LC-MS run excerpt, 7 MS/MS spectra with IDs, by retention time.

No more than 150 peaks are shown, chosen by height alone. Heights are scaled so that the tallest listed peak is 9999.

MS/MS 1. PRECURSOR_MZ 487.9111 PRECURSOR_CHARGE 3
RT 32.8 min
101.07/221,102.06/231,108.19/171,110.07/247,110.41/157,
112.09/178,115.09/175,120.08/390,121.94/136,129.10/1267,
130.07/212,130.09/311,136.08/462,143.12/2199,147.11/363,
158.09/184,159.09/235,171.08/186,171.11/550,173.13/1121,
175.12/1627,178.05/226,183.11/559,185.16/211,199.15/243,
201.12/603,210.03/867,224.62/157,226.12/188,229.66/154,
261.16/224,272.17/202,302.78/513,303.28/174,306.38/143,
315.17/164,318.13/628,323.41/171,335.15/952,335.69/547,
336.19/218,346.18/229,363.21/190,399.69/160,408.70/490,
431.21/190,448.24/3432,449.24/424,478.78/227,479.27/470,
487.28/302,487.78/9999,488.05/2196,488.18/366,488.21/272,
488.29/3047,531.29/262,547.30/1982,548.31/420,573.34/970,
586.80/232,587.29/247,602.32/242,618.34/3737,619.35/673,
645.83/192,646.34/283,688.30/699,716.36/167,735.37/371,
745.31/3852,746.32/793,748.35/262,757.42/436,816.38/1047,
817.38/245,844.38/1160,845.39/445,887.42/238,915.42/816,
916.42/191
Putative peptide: VDRSDDGVAVIC[Carbamidomethyl]R - 0.99
Mods: carbamidomethylation on C12
Residues whose order the peaks leave open: V1-D6
Fragment ions: 175.12 -> y_1, 335.15 -> y_2, 448.24 -> y_3, 547.30 -> y_4, 618.34 -> y_5, 688.30 -> b_6, 745.31 -> b_7, 844.38 -> b_8, 915.42 -> b_9, 158.09 -> y_1-NH3, 318.13 -> y_2-NH3, 431.21 -> y_3-NH3, 816.38 -> a_8, 887.42 -> a_9, 143.12 -> internal-VA-CO, 171.11 -> internal-VA, 112.09 -> imm R-NH3, 449.24 -> y_3 M+1, 548.31 -> y_4 M+1, 619.35 -> y_5 M+1, 746.32 -> b_7 M+1, 817.38 -> a_8 M+1, 845.39 -> b_8 M+1

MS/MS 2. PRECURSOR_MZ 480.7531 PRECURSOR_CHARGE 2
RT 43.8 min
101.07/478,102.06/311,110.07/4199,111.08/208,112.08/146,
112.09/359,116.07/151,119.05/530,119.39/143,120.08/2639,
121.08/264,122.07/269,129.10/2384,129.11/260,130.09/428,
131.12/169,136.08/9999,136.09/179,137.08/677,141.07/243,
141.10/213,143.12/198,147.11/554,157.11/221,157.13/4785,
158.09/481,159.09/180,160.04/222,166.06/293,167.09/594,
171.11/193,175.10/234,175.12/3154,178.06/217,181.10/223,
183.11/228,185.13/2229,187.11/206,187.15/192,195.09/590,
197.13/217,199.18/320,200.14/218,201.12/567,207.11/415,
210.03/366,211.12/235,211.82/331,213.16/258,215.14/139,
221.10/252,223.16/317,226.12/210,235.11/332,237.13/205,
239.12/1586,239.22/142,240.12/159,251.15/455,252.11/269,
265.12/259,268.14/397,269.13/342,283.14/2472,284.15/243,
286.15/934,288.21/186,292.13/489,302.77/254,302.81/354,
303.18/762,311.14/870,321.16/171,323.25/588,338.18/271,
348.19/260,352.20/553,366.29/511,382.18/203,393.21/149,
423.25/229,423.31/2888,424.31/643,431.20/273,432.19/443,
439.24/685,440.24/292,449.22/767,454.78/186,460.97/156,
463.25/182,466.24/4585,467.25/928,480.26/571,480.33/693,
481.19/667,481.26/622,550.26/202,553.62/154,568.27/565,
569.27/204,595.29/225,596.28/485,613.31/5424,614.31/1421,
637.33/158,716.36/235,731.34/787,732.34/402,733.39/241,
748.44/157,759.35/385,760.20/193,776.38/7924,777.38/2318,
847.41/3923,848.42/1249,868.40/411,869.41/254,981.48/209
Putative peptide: LAYFYQR - 0.99
Mods: none
Residues whose order the peaks leave open: none
Fragment ions: 175.12 -> y_1, 303.18 -> y_2, 466.24 -> y_3, 613.31 -> y_4, 776.38 -> y_5, 847.41 -> y_6, 185.13 -> b_2, 348.19 -> b_3, 157.11 -> y_1-H2O, 158.09 -> y_1-NH3, 286.15 -> y_2-NH3, 449.22 -> y_3-NH3, 596.28 -> y_4-NH3, 759.35 -> y_5-NH3, 157.13 -> a_2, 207.11 -> internal-AY-CO, 235.11 -> internal-AY, 283.14 -> internal-YF-CO, 292.13 -> internal-YQ, 311.14 -> internal-YF, 382.18 -> internal-AYF, 101.07 -> imm Q, 112.09 -> imm R-NH3, 120.08 -> imm F, 129.11 -> imm R, 136.08 -> imm Y, 121.08 -> imm F M+1, 137.08 -> imm Y M+1, 284.15 -> internal-YF-CO M+1, 467.25 -> y_3 M+1, 614.31 -> y_4 M+1, 777.38 -> y_5 M+1, 848.42 -> y_6 M+1

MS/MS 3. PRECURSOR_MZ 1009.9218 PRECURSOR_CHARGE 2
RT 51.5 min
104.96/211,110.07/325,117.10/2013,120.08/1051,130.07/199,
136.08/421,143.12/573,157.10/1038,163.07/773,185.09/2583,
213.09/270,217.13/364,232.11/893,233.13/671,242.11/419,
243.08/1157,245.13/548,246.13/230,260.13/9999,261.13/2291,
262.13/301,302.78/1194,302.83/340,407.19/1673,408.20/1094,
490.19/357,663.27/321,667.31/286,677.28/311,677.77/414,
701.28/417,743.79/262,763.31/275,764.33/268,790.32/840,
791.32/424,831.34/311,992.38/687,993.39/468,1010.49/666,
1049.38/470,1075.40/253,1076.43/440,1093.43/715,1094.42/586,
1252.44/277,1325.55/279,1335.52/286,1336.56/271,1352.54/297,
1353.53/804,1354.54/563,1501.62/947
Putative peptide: VC[Carbamidomethyl]PDYNYHSDTPYFPSG - 0.90
Mods: carbamidomethylation on C2
Residues whose order the peaks leave open: V1-T11, P12-Y13, S16-G17
Fragment ions: 163.07 -> y_2, 260.13 -> y_3, 407.19 -> y_4, 667.31 -> y_6, 1352.54 -> b_11, 242.11 -> y_3-H2O, 1335.52 -> b_11-NH3, 232.11 -> a_2, 157.10 -> internal-PS-CO, 185.09 -> internal-PS, 213.09 -> internal-PD, 217.13 -> internal-FP-CO, 233.13 -> internal-PY-CO, 245.13 -> internal-FP, 261.13 -> internal-PY, 408.20 -> internal-PYF, 790.32 -> internal-PDYNYH, 110.07 -> imm H, 120.08 -> imm F, 136.08 -> imm Y, 246.13 -> internal-FP M+1, 262.13 -> internal-PY M+1, 791.32 -> internal-PDYNYH M+1

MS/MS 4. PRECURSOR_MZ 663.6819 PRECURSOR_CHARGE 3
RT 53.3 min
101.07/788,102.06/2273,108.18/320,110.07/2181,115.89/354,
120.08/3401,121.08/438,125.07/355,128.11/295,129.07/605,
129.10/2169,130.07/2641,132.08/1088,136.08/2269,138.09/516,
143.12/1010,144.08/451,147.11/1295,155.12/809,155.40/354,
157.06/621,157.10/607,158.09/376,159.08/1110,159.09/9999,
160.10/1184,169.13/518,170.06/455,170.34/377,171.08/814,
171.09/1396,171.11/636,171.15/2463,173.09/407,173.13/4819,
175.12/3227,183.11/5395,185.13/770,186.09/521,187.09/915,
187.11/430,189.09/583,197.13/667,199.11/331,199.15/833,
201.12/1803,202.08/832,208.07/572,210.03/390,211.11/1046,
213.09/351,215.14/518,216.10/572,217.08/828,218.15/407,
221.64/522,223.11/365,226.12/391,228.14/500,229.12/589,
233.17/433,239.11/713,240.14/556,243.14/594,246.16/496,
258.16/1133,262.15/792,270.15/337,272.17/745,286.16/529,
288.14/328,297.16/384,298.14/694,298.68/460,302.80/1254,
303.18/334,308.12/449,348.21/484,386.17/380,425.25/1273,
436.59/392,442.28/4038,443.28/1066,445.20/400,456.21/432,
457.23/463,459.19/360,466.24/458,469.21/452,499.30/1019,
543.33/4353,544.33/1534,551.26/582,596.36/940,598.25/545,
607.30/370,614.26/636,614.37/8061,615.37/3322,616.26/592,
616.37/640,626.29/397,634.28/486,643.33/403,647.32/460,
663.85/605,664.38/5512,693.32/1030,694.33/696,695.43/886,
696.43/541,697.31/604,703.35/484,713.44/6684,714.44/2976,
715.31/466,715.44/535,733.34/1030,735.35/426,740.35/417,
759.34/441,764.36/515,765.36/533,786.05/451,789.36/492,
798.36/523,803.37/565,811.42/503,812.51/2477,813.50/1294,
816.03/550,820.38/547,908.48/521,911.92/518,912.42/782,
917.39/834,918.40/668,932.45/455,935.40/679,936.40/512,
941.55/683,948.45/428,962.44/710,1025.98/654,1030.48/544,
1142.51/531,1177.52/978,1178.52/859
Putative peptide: ASTSGTEVSDLEVVATPVAR - 0.99
Mods: none
From protein: Mitochondrial ribosomal protein S30 (Mrps30, A0A8I6AUY4)
Residues whose order the peaks leave open: A1-S2, T3-E7, P17-V18
Fragment ions: 175.12 -> y_1, 246.16 -> y_2, 442.28 -> y_4, 221.64 -> y_4(2+), 543.33 -> y_5, 272.17 -> y_5(2+), 614.37 -> y_6, 713.44 -> y_7, 812.51 -> y_8, 941.55 -> y_9, 159.08 -> b_2, 634.28 -> b_7, 733.34 -> b_8, 820.38 -> b_9, 935.40 -> b_10, 1177.52 -> b_12, 158.09 -> y_1-NH3, 425.25 -> y_4-NH3, 596.36 -> y_6-H2O, 298.68 -> y_6-H2O(2+), 695.43 -> y_7-H2O, 348.21 -> y_7-H2O(2+), 386.17 -> b_5-H2O, 616.26 -> b_7-H2O, 917.39 -> b_10-H2O, 1030.48 -> b_11-H2O, 270.15 -> internal-ATP, 445.20 -> internal-SDLE, 457.23 -> internal-DLEV, 102.06 -> imm E, 443.28 -> y_4 M+1, 544.33 -> y_5 M+1, 615.37 -> y_6 M+1, 696.43 -> y_7-H2O M+1, 714.44 -> y_7 M+1, 715.44 -> y_7 M+2, 918.40 -> b_10-H2O M+1, 936.40 -> b_10 M+1, 1178.52 -> b_12 M+1

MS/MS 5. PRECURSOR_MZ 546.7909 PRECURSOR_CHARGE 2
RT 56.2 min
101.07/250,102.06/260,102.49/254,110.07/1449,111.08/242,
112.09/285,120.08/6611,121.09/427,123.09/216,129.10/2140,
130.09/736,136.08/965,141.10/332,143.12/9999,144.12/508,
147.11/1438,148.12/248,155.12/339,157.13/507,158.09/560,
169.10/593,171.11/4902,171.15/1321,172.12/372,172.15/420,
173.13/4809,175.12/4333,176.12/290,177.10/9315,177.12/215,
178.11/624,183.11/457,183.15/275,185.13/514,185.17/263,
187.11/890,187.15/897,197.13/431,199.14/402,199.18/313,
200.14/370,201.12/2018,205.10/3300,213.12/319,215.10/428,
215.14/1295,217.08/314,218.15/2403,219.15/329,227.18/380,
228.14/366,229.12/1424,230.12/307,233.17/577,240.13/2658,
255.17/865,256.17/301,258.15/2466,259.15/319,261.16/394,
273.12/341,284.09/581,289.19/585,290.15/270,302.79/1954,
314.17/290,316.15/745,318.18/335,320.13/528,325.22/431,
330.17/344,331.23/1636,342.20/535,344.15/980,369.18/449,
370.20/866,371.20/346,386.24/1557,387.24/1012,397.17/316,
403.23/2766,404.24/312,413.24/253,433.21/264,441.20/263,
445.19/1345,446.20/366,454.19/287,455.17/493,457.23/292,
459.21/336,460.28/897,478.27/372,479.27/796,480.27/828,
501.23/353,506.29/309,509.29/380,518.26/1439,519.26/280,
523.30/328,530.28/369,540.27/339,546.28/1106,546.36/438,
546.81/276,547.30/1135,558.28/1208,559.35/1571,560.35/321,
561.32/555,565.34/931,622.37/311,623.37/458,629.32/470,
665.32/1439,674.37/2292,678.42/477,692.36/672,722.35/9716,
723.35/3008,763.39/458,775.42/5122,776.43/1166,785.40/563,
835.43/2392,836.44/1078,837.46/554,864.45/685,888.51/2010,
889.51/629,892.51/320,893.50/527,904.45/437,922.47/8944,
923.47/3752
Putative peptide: AVSLGFDLDR - 0.99
Mods: none
Residues whose order the peaks leave open: A1-V2, G5-F6
Fragment ions: 175.12 -> y_1, 290.15 -> y_2, 403.23 -> y_3, 518.26 -> y_4, 722.35 -> y_6, 835.43 -> y_7, 922.47 -> y_8, 171.11 -> b_2, 258.15 -> b_3, 158.09 -> y_1-NH3, 273.12 -> y_2-NH3, 501.23 -> y_4-NH3, 904.45 -> y_8-H2O, 240.13 -> b_3-H2O, 143.12 -> a_2, 169.10 -> internal-VS-H2O, 173.13 -> internal-SL-CO, 177.10 -> internal-GF-CO, 183.11 -> internal-SL-H2O, 187.11 -> internal-VS, 201.12 -> internal-SL, 205.10 -> internal-GF, 229.12 -> internal-DL, 318.18 -> internal-LGF, 320.13 -> internal-GFD, 344.15 -> internal-DLD, 433.21 -> internal-LGFD, 112.09 -> imm R-NH3, 120.08 -> imm F, 121.09 -> imm F M+1, 144.12 -> a_2 M+1, 172.12 -> b_2 M+1, 176.12 -> y_1 M+1, 178.11 -> internal-GF-CO M+1, 230.12 -> internal-DL M+1, 259.15 -> b_3 M+1, 404.24 -> y_3 M+1, 723.35 -> y_6 M+1, 836.44 -> y_7 M+1, 923.47 -> y_8 M+1

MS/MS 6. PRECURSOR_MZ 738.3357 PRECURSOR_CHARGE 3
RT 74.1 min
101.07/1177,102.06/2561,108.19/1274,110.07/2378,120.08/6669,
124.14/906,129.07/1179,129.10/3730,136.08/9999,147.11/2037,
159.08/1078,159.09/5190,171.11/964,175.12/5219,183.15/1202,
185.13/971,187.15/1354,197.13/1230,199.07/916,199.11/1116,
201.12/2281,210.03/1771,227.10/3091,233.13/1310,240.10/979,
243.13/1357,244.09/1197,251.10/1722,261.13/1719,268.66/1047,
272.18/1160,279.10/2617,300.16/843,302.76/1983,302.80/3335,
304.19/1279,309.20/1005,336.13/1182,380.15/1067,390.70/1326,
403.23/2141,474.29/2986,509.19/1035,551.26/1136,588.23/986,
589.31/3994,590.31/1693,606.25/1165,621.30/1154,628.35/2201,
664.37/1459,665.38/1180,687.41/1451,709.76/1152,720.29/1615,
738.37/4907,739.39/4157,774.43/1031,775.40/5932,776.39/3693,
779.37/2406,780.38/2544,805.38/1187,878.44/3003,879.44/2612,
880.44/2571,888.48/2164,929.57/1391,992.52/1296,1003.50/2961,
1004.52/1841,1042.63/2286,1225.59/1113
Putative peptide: YDTPEPYSEQDLWDWLR - 0.99
Mods: none
Residues whose order the peaks leave open: Y1-D2, P4-E5, P6-Q10, W15-L16
Fragment ions: 175.12 -> y_1, 474.29 -> y_3, 589.31 -> y_4, 775.40 -> y_5, 888.48 -> y_6, 1003.50 -> y_7, 279.10 -> b_2, 380.15 -> b_3, 606.25 -> b_5, 588.23 -> b_5-H2O, 251.10 -> a_2, 720.29 -> internal-PYSEQD, 101.07 -> imm Q, 102.06 -> imm E, 136.08 -> imm Y, 159.09 -> imm W, 590.31 -> y_4 M+1

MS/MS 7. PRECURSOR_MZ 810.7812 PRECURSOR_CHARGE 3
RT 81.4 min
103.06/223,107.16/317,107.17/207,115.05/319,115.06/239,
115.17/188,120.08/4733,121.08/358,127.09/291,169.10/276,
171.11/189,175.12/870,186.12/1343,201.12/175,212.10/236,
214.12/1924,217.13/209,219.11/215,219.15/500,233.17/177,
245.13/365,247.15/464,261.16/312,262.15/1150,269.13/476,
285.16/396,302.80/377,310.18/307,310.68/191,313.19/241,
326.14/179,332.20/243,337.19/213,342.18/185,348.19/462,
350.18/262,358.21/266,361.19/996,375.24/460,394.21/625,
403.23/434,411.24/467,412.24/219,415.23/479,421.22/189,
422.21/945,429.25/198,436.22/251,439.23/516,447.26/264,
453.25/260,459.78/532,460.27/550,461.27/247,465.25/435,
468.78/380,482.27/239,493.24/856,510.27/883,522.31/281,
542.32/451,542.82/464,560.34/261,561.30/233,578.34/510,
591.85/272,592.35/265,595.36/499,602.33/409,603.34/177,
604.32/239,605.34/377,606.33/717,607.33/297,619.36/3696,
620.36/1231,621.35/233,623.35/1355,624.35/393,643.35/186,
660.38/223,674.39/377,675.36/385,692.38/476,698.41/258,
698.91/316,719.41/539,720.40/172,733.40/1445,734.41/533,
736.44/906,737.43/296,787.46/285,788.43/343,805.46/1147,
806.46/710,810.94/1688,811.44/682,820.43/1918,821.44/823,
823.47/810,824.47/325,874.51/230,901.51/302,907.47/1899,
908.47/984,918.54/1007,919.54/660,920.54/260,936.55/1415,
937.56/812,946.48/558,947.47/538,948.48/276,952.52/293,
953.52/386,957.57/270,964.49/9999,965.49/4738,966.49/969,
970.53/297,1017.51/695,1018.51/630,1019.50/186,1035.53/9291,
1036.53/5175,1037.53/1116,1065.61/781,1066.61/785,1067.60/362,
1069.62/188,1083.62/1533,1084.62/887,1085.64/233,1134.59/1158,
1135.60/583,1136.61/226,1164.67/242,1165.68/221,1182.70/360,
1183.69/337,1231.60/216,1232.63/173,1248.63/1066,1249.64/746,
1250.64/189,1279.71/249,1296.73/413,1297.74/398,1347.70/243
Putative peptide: GPNGLAILSLFVNVAGSSNPFLSR - 0.99
Mods: none
Residues whose order the peaks leave open: G1-N3
Fragment ions: 175.12 -> y_1, 262.15 -> y_2, 375.24 -> y_3, 522.31 -> y_4, 619.36 -> y_5, 310.18 -> y_5(2+), 733.40 -> y_6, 820.43 -> y_7, 907.47 -> y_8, 964.49 -> y_9, 1035.53 -> y_10, 1134.59 -> y_11, 1248.63 -> y_12, 1347.70 -> y_13, 269.13 -> b_3, 326.14 -> b_4, 439.23 -> b_5, 510.27 -> b_6, 623.35 -> b_7, 736.44 -> b_8, 823.47 -> b_9, 936.55 -> b_10, 1083.62 -> b_11, 1182.70 -> b_12, 1296.73 -> b_13, 245.13 -> y_2-NH3, 358.21 -> y_3-NH3, 602.33 -> y_5-NH3, 946.48 -> y_9-H2O, 1017.51 -> y_10-H2O, 1231.60 -> y_12-NH3, 952.52 -> y_18-NH3(2+), 421.22 -> b_5-H2O, 422.21 -> b_5-NH3, 493.24 -> b_6-NH3, 605.34 -> b_7-H2O, 606.33 -> b_7-NH3, 719.41 -> b_8-NH3, 805.46 -> b_9-H2O, 918.54 -> b_10-H2O, 1065.61 -> b_11-H2O, 1066.61 -> b_11-NH3, 1164.67 -> b_12-H2O, 1279.71 -> b_13-NH3, 127.09 -> a_2, 411.24 -> a_5, 482.27 -> a_6, 595.36 -> a_7, 171.11 -> internal-GL, 186.12 -> internal-VN-CO, 201.12 -> internal-LS, 212.10 -> internal-PN, 214.12 -> internal-VN, 219.15 -> internal-FV-CO, 233.17 -> internal-LF-CO, 247.15 -> internal-FV, 261.16 -> internal-LF, 285.16 -> internal-NGL, 313.19 -> internal-VNV, 342.18 -> internal-NVAG, 348.19 -> internal-SLF, 361.19 -> internal-FVN, 447.26 -> internal-SLFV, 453.25 -> internal-PNGLA, 461.27 -> internal-LSLF, 120.08 -> imm F, 121.08 -> imm F M+1, 310.68 -> y_5(2+) M+1, 412.24 -> a_5 M+1, 603.34 -> y_5-NH3 M+1, 607.33 -> b_7-NH3 M+1, 620.36 -> y_5 M+1, 624.35 -> b_7 M+1, 734.41 -> y_6 M+1, 806.46 -> b_9-H2O M+1, 821.44 -> y_7 M+1, 824.47 -> b_9 M+1, 908.47 -> y_8 M+1, 919.54 -> b_10-H2O M+1, 920.54 -> b_10-H2O M+2, 937.56 -> b_10 M+1, 947.47 -> y_9-H2O M+1, 948.48 -> y_9-H2O M+2, 965.49 -> y_9 M+1, 966.49 -> y_9 M+2, 1018.51 -> y_10-H2O M+1, 1036.53 -> y_10 M+1, 1037.53 -> y_10 M+2, 1084.62 -> b_11 M+1, 1085.64 -> b_11 M+2, 1135.60 -> y_11 M+1, 1136.61 -> y_11 M+2, 1165.68 -> b_12-H2O M+1, 1249.64 -> y_12 M+1, 1250.64 -> y_12 M+2, 1297.74 -> b_13 M+1

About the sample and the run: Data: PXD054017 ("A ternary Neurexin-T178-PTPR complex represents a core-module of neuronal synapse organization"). The study's record names Mus musculus and Rattus norvegicus. Digest: trypsin. Fragmentation used: HCD.